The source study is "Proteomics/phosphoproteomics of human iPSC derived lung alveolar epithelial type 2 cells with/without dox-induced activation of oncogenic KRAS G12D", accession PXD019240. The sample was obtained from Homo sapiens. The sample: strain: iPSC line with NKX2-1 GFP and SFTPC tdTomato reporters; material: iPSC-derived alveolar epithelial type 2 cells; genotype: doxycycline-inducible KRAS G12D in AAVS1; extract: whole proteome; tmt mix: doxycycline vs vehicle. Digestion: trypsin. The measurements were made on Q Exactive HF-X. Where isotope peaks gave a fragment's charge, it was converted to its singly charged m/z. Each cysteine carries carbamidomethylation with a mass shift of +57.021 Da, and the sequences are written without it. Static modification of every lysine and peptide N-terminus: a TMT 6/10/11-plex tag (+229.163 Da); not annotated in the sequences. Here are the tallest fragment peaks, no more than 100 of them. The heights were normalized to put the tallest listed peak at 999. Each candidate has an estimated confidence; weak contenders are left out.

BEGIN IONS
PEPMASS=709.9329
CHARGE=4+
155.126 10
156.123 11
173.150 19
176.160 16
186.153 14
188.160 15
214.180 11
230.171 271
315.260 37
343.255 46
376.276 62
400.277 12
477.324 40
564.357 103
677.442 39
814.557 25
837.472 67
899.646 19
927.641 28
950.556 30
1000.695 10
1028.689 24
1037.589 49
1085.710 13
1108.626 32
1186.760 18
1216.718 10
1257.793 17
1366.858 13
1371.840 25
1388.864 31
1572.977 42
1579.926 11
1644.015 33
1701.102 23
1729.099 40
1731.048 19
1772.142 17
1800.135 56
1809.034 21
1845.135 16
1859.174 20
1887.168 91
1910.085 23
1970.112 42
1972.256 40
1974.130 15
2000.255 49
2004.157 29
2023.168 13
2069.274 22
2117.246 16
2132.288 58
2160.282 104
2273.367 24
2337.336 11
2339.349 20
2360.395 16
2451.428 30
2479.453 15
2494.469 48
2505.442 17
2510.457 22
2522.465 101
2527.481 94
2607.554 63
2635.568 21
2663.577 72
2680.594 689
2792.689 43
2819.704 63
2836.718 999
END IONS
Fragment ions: 376.28 (y1 +K), 477.32 (y2 +T), 564.36 (y3 +S), 677.44 (y4 +I), 837.47 (y5 +C), 950.56 (y6 +L), 1037.59 (y7 +S), 1108.63 (y8 +A), 1579.93 (y10 +NK), 1809.03 (y13 +GTA), 1910.09 (y14 +T), 2023.17 (y15 +L), 2494.47 (y18 +GGK), 343.26 (b1 +L), 400.28 (b2 +G), 814.56 (b4 +GK), 927.64 (b5 +L), 1028.69 (b6 +T), 1085.71 (b7 +G), 1186.76 (b8 +T), 1257.79 (b9 +A), 1371.84 (b10 +N), 1729.10 (b11 +K), 1800.14 (b12 +A), 1887.17 (b13 +S), 2000.26 (b14 +L), 2160.28 (b15 +C), 2273.37 (b16 +I), 2360.40 (b17 +S), 315.26 (a1), 899.65 (a5), 1000.70 (a6), 1701.10 (a11), 1772.14 (a12), 1859.17 (a13), 1972.26 (a14), 2132.29 (a15), 2836.72 (precursor), 230.17 (cleaved tag)
Proposed peptides:
* LGGKLTGTANKASLCISTK, 0.99
PTMs: only the fixed ones; Molecular formula: C113[13C]16H226N28[15N]4O35S; Calculated mass: 2835.7027 Da; Precursor mass error: -0.1 ppm; Explained intensity: 61%; Cleavages seen: 17 of 18; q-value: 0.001; Protein: Poly [ADP-ribose] polymerase 1 (PARP1, P09874); Species: Homo sapiens; Measured neutral mass: 2835.702 Da